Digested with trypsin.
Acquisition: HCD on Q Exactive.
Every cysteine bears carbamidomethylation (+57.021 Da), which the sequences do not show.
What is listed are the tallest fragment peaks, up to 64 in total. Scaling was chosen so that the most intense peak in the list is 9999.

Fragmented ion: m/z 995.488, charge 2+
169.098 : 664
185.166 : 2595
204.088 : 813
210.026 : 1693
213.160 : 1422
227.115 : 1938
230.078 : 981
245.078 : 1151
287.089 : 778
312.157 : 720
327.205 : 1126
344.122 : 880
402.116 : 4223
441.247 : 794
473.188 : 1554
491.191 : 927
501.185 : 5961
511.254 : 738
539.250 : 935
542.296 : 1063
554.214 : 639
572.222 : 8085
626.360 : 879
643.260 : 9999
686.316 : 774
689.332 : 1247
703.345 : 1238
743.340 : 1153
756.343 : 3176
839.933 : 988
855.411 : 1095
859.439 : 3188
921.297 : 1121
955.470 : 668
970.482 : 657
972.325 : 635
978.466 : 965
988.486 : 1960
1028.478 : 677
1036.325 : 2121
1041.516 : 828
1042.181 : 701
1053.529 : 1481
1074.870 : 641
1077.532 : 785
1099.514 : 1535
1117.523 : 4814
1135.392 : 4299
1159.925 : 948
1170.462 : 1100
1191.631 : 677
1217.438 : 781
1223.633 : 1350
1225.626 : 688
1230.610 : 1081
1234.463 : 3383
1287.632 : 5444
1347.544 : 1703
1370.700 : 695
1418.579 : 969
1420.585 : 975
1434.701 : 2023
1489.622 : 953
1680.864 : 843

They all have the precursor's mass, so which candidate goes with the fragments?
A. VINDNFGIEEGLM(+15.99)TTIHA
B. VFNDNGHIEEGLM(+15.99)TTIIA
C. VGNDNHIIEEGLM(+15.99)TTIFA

Candidate A.

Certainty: very high
What each peak is:
y2	227.115
y4	441.247
y5	542.296
y6	689.332
y8	859.439
y9	988.486
y10	1117.523
y11	1230.610
y12	1287.632
y13	1434.701
b2	213.160
b3	327.205
b6	703.345
y10-64	1053.529
y10-18	1099.514
y12-64	1223.633
y13-64	1370.700
b5-17	539.250
b6-17	686.316
b7-17	743.340
a2	185.166
NDN internal	344.122
NDNF internal	491.191